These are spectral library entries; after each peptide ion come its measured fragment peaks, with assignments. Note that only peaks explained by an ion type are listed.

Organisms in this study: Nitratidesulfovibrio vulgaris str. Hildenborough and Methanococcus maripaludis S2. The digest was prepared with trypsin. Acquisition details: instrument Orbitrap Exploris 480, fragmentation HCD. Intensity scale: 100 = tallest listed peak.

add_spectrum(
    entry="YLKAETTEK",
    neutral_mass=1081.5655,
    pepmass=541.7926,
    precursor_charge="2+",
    mass_to_charge=[129.103, 130.087, 136.076, 147.113, 242.187, 249.161, 258.146, 276.156, 277.156, 377.204, 403.718, 460.260, 476.287, 478.254, 532.786, 589.290, 607.295, 660.323, 678.333, 706.380, 788.411, 806.429, 918.466, 919.509, 936.473],
    relInt=[57, 8, 55, 17, 4, 68, 5, 5, 13, 5, 50, 20, 6, 12, 6, 2, 14, 10, 77, 2, 6, 100, 2, 16, 4],
    label=["y1-H2O", "y1-NH3", "imm(Y)", "y1", "int LK", "a2", "y2-H2O", "y2", "b2", "y3", "y7++", "y8++", "b4", "y4", "prec-H2O++", "y5-H2O", "y5", "y6-H2O", "y6", "b6", "y7-H2O", "y7", "b8-H2O", "y8", "b8"]
)
ID confidence: 99%

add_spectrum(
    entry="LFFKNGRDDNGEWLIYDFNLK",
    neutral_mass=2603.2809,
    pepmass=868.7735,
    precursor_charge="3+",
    mass_to_charge=[120.081, 129.103, 130.087, 136.076, 147.113, 159.092, 233.166, 260.198, 261.161, 276.172, 374.242, 521.312, 547.278, 547.779, 636.339, 697.331, 697.832, 781.866, 782.376, 790.370, 790.872, 799.402, 846.915, 847.415, 903.463, 903.959, 912.487, 1025.571, 1034.998, 1035.495, 1211.655, 1212.656, 1246.593, 1393.660],
    relInt=[85, 57, 13, 24, 27, 39, 77, 18, 58, 21, 17, 46, 11, 11, 31, 37, 42, 11, 25, 32, 49, 100, 34, 62, 13, 25, 86, 40, 25, 50, 19, 22, 11, 19],
    label=["imm(F)", "y1-H2O", "y1-NH3", "imm(Y)", "y1", "imm(W)", "a2", "y2", "b2", "int FK", "y3", "y4", "b9++", "b9++ iso1", "y5", "b12++", "b12++ iso1", "b13-NH3++", "y6-NH3", "b13++", "b13++ iso1", "y6", "b14++", "b14++ iso1", "b15++", "b15++ iso1", "y7", "y8", "y17++", "y17++ iso1", "y9", "y9 iso1", "b11-H2O", "b12"]
)
ID confidence: 99%

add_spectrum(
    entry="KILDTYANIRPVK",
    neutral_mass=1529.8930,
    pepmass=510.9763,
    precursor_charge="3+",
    mass_to_charge=[101.108, 129.103, 130.087, 136.076, 147.113, 201.124, 229.119, 330.168, 343.237, 399.255, 470.305, 480.788, 499.339, 505.299, 531.311, 571.350, 588.825, 612.423, 636.363, 636.854, 645.367, 692.900, 701.911, 709.446, 726.465, 734.411, 780.481, 797.503, 960.570, 1061.611, 1176.645],
    relInt=[7, 100, 15, 47, 16, 9, 9, 7, 10, 7, 6, 8, 17, 16, 20, 15, 22, 14, 8, 7, 49, 9, 18, 7, 40, 8, 8, 47, 16, 13, 17],
    label=["a1", "y1-H2O", "y1-NH3", "imm(Y)", "y1", "int LD-CO", "int LD", "int LDT", "y3", "y7++", "b4", "y8++", "y4", "prec-NH3+++", "y9++", "b5", "y10++", "y5", "y11-H2O++", "y11-NH3++", "y11++", "b12++", "y12++", "y6-NH3", "y6", "b6", "y7-NH3", "y7", "y8", "y9", "y10"]
)
ID confidence: 99%

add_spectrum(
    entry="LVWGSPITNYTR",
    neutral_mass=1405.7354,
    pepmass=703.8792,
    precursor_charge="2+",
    mass_to_charge=[136.076, 159.092, 175.120, 185.165, 213.160, 331.141, 432.734, 456.263, 467.245, 476.250, 589.288, 654.320, 864.460, 951.493, 1008.513, 1194.595],
    relInt=[10, 100, 12, 44, 17, 17, 17, 10, 13, 8, 11, 21, 93, 27, 65, 52],
    label=["imm(Y)", "imm(W)", "y1", "a2", "b2", "int WGS", "y7++", "b4", "y8-H2O++", "y8++", "y10-NH3++", "y5", "y7", "y8", "y9", "y10"]
)
ID confidence: 99%

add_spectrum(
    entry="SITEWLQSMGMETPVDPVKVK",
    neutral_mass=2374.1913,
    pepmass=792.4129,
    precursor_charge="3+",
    mass_to_charge=[101.071, 102.055, 104.053, 129.103, 147.113, 159.092, 169.135, 173.129, 197.129, 201.124, 203.104, 213.088, 231.098, 242.151, 246.183, 272.178, 284.162, 300.169, 302.172, 312.156, 316.131, 374.278, 413.204, 417.178, 428.232, 431.217, 441.279, 491.803, 530.264, 570.400, 589.301, 599.281, 617.296, 636.375, 685.433, 715.873, 759.391, 814.417, 814.913, 823.424, 879.966, 881.550, 964.492, 973.005, 982.597, 1037.526, 1079.545, 1088.055, 1111.639, 1299.707, 1430.744, 1517.774, 1645.831],
    relInt=[4, 4, 9, 17, 6, 16, 4, 100, 4, 35, 9, 5, 14, 4, 3, 5, 9, 5, 11, 5, 3, 7, 12, 20, 5, 9, 15, 5, 7, 45, 5, 5, 7, 4, 12, 4, 9, 8, 16, 14, 25, 50, 6, 26, 19, 9, 5, 30, 15, 23, 8, 12, 4],
    label=["imm(Q)", "imm(E)", "imm(M)", "y1-H2O", "y1", "imm(W)", "int PV-CO", "a2", "int PV", "b2", "int TE-CO", "int DP", "int TE", "int LQ", "y2", "int WL-CO", "b3-H2O", "int WL", "b3", "int PVD", "int EW", "y3", "b4-H2O", "int TEW", "int WLQ", "b4", "y8++", "y9++", "int ITEW", "y5", "a5", "b5-H2O", "b5", "int PVDPVK", "y6", "y13++", "y14++", "y15-H2O++", "y15-NH3++", "y15++", "y16++", "y8", "y17-NH3++", "y17++", "y9", "y18++", "y19-NH3++", "y19++", "y10", "y12", "y13", "y14", "y15"]
)
ID confidence: 99%